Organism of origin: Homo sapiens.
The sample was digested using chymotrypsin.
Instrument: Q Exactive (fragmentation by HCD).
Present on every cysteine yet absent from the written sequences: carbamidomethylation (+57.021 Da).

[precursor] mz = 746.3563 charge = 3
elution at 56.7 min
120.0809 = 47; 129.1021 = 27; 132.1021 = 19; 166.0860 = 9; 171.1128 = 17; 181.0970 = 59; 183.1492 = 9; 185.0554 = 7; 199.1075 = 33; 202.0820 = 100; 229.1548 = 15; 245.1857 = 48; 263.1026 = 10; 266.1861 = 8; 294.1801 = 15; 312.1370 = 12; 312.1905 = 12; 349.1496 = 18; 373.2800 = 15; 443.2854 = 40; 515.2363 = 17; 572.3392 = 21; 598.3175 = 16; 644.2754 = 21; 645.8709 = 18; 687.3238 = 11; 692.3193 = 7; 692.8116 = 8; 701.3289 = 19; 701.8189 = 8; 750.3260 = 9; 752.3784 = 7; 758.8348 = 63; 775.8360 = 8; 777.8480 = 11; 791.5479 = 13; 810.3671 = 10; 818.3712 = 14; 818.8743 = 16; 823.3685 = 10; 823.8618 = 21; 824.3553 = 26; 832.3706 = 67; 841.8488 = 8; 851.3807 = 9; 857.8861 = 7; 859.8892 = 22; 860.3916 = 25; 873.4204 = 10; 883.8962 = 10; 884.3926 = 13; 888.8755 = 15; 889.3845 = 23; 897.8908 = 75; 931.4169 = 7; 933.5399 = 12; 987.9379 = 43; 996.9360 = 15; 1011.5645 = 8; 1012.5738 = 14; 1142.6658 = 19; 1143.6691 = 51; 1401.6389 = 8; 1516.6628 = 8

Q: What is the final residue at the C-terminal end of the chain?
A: Leucine or isoleucine (L/I)

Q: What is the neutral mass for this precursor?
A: It is 2236.047 Da, since (m/z − 1.00728) × 3 gives that value.

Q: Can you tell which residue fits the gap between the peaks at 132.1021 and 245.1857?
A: A difference of 113.0836 is observed; it matches leucine or isoleucine (L/I), residue mass 113.0841.

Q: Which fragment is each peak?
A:
m/z 120.08: Imm-F
m/z 132.10: y1+
m/z 171.11: int. PT-CO
m/z 181.10: int. PT-H2O
m/z 199.11: int. PT
m/z 245.19: y2+
m/z 263.10: int. DF
m/z 294.18: int. PTI-H2O
m/z 312.19: int. PTI
m/z 443.29: y4+
m/z 515.24: b4+
m/z 644.28: b5+
m/z 692.32: b12-H2O++
m/z 692.81: b12-NH3++
m/z 701.33: b12++
m/z 750.33: b13-NH3++
m/z 758.83: b13++
m/z 823.37: b14-H2O++
m/z 823.86: b14-NH3++
m/z 832.37: b14++
m/z 873.42: b7+
m/z 889.38: b15-NH3++
m/z 897.89: b15++
m/z 987.94: b17-H2O++
m/z 996.94: b17++
m/z 1401.64: b12+
m/z 1516.66: b13+

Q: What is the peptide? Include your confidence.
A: GRWDETKGEDNIDFMPTIL
Est. probability: 99%

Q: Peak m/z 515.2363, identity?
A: The peak at m/z 515.2363 is the ion b4+, which here means the first 4 residues (GRWD), charge 1+.